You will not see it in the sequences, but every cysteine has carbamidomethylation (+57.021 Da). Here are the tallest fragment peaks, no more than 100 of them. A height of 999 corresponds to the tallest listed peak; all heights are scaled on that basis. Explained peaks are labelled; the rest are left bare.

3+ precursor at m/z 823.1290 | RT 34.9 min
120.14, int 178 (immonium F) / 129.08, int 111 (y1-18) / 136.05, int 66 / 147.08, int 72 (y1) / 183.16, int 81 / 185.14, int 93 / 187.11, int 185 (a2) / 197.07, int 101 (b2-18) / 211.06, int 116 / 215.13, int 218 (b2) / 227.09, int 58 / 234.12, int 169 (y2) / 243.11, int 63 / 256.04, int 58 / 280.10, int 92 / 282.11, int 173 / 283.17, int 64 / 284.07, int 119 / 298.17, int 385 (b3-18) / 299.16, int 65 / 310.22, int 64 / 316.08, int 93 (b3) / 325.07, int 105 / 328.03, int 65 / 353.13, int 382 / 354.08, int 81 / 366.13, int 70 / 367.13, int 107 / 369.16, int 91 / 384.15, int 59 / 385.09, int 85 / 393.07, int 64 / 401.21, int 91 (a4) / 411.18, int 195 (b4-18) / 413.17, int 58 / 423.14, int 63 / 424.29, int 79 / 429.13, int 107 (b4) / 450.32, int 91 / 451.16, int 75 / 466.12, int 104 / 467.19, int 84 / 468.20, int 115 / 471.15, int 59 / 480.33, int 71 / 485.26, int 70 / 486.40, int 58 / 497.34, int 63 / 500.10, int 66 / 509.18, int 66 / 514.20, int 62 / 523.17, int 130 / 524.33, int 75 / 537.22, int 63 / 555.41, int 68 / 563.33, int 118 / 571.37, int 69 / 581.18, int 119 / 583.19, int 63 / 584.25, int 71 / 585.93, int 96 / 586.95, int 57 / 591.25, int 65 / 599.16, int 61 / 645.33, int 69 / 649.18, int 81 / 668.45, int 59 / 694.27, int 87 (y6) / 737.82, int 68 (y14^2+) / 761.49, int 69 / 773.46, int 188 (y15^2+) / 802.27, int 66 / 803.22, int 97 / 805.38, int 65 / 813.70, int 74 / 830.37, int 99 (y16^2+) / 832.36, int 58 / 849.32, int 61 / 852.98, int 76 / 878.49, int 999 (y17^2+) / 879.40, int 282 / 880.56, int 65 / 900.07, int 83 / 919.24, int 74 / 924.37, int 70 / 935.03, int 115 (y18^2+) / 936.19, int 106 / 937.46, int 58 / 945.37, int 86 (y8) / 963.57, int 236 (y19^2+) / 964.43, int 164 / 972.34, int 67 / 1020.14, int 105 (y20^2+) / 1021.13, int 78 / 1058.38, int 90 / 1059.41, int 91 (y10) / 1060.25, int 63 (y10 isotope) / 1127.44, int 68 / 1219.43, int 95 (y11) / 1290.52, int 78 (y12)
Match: LTTLLGIPLAAIACGGNHSFLISK 0.99
Mods: only the fixed ones | Share of listed intensity explained: 40% | Species: Drosophila melanogaster | Observed mass: 2466.365 Da | Order not shown by the fragments: L1-T2, A11-I12, N17-H18, S19-I22

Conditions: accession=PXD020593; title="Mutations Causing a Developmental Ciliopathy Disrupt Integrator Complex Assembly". Species in the dataset: Drosophila melanogaster and Homo sapiens. Recorded for this sample: strain: S2. Proteins were proteolysed with trypsin. The experiment used Orbitrap Fusion as its mass spectrometer. Expect fragment mass errors of up to 0.5 m/z.